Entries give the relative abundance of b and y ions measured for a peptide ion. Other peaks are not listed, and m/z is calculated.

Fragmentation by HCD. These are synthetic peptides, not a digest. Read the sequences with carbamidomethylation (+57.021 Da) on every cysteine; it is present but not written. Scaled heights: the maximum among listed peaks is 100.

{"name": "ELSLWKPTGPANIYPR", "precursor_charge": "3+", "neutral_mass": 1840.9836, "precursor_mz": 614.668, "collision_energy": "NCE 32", "ions": [[175.1190,41,"y1"],[243.1339,29,"b2"],[272.1717,24,"y2"],[330.1660,11,"b3"],[415.7296,11,"y7++"],[435.2350,47,"y3"],[444.2403,5,"y8++"],[543.2905,22,"y10++"],[548.3191,22,"y4"],[607.3380,38,"y11++"],[629.3293,5,"b5"],[662.3621,48,"y5"],[700.3777,11,"y12++"],[733.3992,19,"y6"],[800.4357,25,"y14++"],[830.4519,16,"y7"],[887.4734,15,"y8"],[988.5211,12,"y9"],[1085.5739,100,"y10"],[1213.6688,5,"y11"]]}

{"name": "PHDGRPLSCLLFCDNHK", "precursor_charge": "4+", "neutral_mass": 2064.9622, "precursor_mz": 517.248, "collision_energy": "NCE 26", "ions": [[147.1128,10,"y1"],[235.1190,14,"b2"],[337.1398,8,"y5++"],[387.2063,3,"b7++"],[410.6740,16,"y6++"],[416.2169,2,"b11+++"],[430.7223,3,"b8++"],[465.2397,11,"b12+++"],[467.2160,6,"y7++"],[510.7376,68,"b9++"],[513.2416,30,"y4"],[523.7581,3,"y8++"],[567.2797,100,"b10++"],[611.2908,18,"y15+++"],[623.8217,55,"b11++"],[640.6262,3,"b16+++"],[656.9771,21,"y16+++"],[660.3212,7,"b6"],[673.2722,45,"y5"],[697.3559,12,"b12++"],[820.3406,58,"y6"],[933.4247,6,"y7"]]}

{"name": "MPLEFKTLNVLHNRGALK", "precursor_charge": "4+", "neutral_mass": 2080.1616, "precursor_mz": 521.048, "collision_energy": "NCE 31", "ions": [[147.1128,16,"y1"],[229.1005,3,"b2"],[260.1969,6,"y2"],[331.2340,1,"y3"],[342.1846,6,"b3"],[388.2554,1,"y4"],[398.2328,7,"y7++"],[445.9334,3,"y12+++"],[454.7749,8,"y8++"],[504.3091,5,"y9++"],[537.6545,10,"y14+++"],[561.3306,13,"y10++"],[580.6687,12,"y15+++"],[587.3204,3,"b10++"],[617.8726,9,"y11++"],[618.3634,42,"y16+++"],[650.7143,100,"y17+++"],[658.3995,6,"y6"],[668.3964,21,"y12++"],[732.4439,11,"y13++"],[746.3906,3,"b6"],[795.4584,8,"y7"],[805.9781,13,"y14++"],[870.4994,14,"y15++"],[908.5425,4,"y8"],[927.0414,5,"y16++"]]}

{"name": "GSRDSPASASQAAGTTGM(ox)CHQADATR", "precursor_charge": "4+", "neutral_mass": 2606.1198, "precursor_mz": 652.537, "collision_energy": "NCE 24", "ions": [[336.1590,3,"b7++"],[415.1936,15,"b9++"],[458.7096,15,"b10++"],[522.7389,24,"b11++"],[558.2574,59,"b12++"],[581.7401,9,"y10++"],[593.5897,5,"y17+++"],[593.7760,28,"b13++"],[622.2867,6,"b14++"],[632.2639,15,"y11++"],[646.2794,14,"y19+++"],[671.3107,7,"b7"],[682.7877,15,"y12++"],[702.3093,7,"y21+++"],[711.2985,84,"y13++"],[746.8170,100,"y14++"],[758.3428,8,"b8"],[782.3356,59,"y15++"],[829.3799,21,"b9"],[846.3649,19,"y16++"],[889.8809,10,"y17++"],[916.4119,6,"b10"]]}

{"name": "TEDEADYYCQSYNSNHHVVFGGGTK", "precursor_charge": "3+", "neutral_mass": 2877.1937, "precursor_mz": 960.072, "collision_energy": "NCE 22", "ions": [[231.0975,31,"b2"],[346.1245,13,"b3"],[475.1671,13,"b4"],[546.2042,16,"b5"],[620.3151,4,"y12++"],[661.2311,20,"b6"],[677.3365,5,"y13++"],[758.8682,5,"y14++"],[802.3842,23,"y15++"],[824.2945,15,"b7"],[866.4135,19,"y16++"],[946.4288,69,"y17++"],[987.3578,7,"b8"],[1027.9604,89,"y18++"],[1109.4922,47,"y19++"],[1167.0056,100,"y20++"],[1202.5242,64,"y21++"],[1267.0455,24,"y22++"],[1324.5590,91,"y23++"]]}

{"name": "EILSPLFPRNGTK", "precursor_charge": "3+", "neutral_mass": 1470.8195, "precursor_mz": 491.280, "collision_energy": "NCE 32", "ions": [[147.1128,26,"y1"],[243.1339,8,"b2"],[336.6930,3,"y6++"],[410.2272,15,"y7++"],[466.7693,7,"y8++"],[515.2957,100,"y9++"],[558.8116,54,"y10++"],[575.3260,2,"y5"],[615.3537,25,"y11++"],[672.3787,62,"y6"],[819.4471,45,"y7"],[932.5312,18,"y8"],[1029.5840,9,"y9"]]}

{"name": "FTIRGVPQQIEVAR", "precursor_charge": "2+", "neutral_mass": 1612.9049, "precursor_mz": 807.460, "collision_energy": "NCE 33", "ions": [[175.1190,48,"y1"],[246.1561,5,"y2"],[249.1234,13,"b2"],[345.2245,30,"y3"],[450.2585,4,"b8++"],[470.7642,5,"y8++"],[474.2671,6,"y4"],[514.2878,21,"b9++"],[518.3085,22,"b4"],[570.8298,8,"b10++"],[575.3300,5,"b5"],[587.3511,5,"y5"],[626.8597,10,"y11++"],[635.3511,7,"b11++"],[674.3984,36,"b6"],[683.4017,9,"y12++"],[715.4097,6,"y6"],[733.9255,1,"y13++"],[843.4683,4,"y7"],[899.5098,17,"b8"],[940.5211,100,"y8"],[1027.5684,17,"b9"],[1039.5895,7,"y9"],[1096.6110,44,"y10"],[1140.6523,5,"b10"],[1269.6949,24,"b11"],[1368.7634,4,"b12"],[1439.8005,8,"b13"]]}

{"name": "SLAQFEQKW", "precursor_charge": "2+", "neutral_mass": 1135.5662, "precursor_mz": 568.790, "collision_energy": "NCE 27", "ions": [[201.1234,100,"b2"],[205.0972,26,"y1"],[272.1605,26,"b3"],[333.1921,32,"y2"],[369.1845,3,"y5++"],[400.2191,14,"b4"],[433.2138,7,"y6++"],[461.2507,16,"y3"],[466.7455,3,"b8++"],[468.7323,16,"y7++"],[525.2744,4,"y8++"],[547.2875,8,"b5"],[590.2933,21,"y4"],[676.3301,6,"b6"],[737.3617,69,"y5"],[804.3887,7,"b7"],[865.4203,30,"y6"],[932.4836,6,"b8"],[936.4574,95,"y7"],[1049.5415,1,"y8"]]}

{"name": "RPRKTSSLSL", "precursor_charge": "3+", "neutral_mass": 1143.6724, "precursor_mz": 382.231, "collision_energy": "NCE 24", "ions": [[132.1019,27,"y1"],[219.1339,24,"y2"],[254.1611,1,"b2"],[363.7221,1,"b6++"],[407.2381,5,"b7++"],[463.7802,65,"b8++"],[507.2962,100,"b9++"]]}

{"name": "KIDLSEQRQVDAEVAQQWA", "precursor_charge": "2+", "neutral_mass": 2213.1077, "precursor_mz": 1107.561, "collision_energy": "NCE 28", "ions": [[276.1343,12,"y2"],[357.2133,13,"b3"],[404.1928,14,"y3"],[532.2514,7,"y4"],[603.2885,9,"y5"],[756.8863,17,"b13++"],[806.4205,31,"b14++"],[841.9390,31,"b15++"],[905.9683,55,"b16++"],[969.9976,100,"b17++"],[1043.5137,15,"y18++"],[1063.0372,59,"b18++"],[1197.6586,15,"b10"],[1312.6855,20,"b11"],[1383.7227,11,"b12"]]}

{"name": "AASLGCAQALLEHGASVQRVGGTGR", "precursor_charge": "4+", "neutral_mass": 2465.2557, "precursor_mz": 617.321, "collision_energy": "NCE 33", "ions": [[143.0815,26,"b2"],[175.1190,3,"y1"],[230.1135,33,"b3"],[343.1976,2,"b4"],[382.2109,3,"y12+++"],[400.2191,2,"b5"],[415.7332,1,"y8++"],[427.8972,9,"y13+++"],[447.2310,2,"y5"],[470.9114,2,"y14+++"],[508.6061,7,"y15+++"],[508.7834,5,"y10++"],[544.3020,4,"y11++"],[546.2994,12,"y6"],[546.3008,12,"y16+++"],[569.9798,15,"y17+++"],[572.8127,31,"y12++"],[612.6660,15,"y18+++"],[636.3450,41,"y19+++"],[641.3422,47,"y13++"],[689.6886,33,"y20+++"],[705.8635,47,"y14++"],[708.6957,100,"y21+++"],[746.3904,12,"y22+++"],[762.4055,58,"y15++"],[775.4011,12,"y23+++"],[818.9475,45,"y16++"],[854.4661,50,"y17++"],[918.4954,27,"y18++"],[954.0139,20,"y19++"],[1062.5400,6,"y21++"]]}

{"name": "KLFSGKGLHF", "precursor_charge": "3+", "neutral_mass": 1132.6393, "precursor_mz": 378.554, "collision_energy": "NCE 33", "ions": [[166.0863,75,"y1"],[242.1863,8,"b2"],[303.1452,100,"y2"],[373.2032,27,"y7++"],[416.2292,7,"y3"],[446.7374,22,"y8++"],[473.2507,32,"y4"],[601.3456,10,"y5"],[658.3671,20,"y6"],[745.3992,74,"y7"],[892.4676,17,"y8"]]}

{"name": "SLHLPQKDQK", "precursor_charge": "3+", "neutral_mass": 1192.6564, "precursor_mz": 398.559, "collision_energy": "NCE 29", "ions": [[147.1128,22,"y1"],[201.1234,16,"b2"],[274.6632,3,"b5++"],[275.1714,35,"y2"],[338.1823,77,"b3"],[372.2060,30,"y6++"],[390.1983,28,"y3"],[428.7480,13,"y7++"],[451.2664,38,"b4"],[460.2534,16,"b8++"],[497.2774,33,"y8++"],[518.2933,33,"y4"],[548.3191,2,"b5"],[646.3519,9,"y5"],[676.3777,3,"b6"],[743.4046,100,"y6"],[856.4887,9,"y7"]]}

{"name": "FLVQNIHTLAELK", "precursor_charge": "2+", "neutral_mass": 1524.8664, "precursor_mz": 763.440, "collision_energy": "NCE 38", "ions": [[147.1128,34,"y1"],[260.1969,38,"y2"],[261.1598,100,"b2"],[360.2282,9,"b3"],[389.2395,6,"y3"],[406.2372,3,"y7++"],[460.2766,14,"y4"],[462.7793,1,"y8++"],[477.2638,1,"b8++"],[488.2867,3,"b4"],[519.8007,2,"y9++"],[533.8058,1,"b9++"],[573.3607,13,"y5"],[583.8300,1,"y10++"],[602.3297,4,"b5"],[633.3643,3,"y11++"],[674.4083,22,"y6"],[689.9062,1,"y12++"],[715.4138,4,"b6"],[811.4672,28,"y7"],[852.4727,3,"b7"],[924.5513,7,"y8"],[953.5203,4,"b8"],[1038.5942,11,"y9"],[1066.6044,1,"b9"],[1137.6415,3,"b10"],[1166.6528,6,"y10"],[1265.7212,6,"y11"],[1266.6841,6,"b11"]]}